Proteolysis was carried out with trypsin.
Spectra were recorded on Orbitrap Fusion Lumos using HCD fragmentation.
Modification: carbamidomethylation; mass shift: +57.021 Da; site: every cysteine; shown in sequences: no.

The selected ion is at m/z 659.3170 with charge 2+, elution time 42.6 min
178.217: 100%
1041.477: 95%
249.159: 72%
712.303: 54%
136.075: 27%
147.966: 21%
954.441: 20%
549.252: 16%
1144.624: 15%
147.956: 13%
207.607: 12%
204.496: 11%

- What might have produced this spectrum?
  YISK[+114.0429]YEMNR
Probability: 99%

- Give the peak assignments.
  * 136.075 = imm Y
* 249.159 = a2
* 549.252 = y4
* 712.303 = y5
* 954.441 = y6
* 1041.477 = y7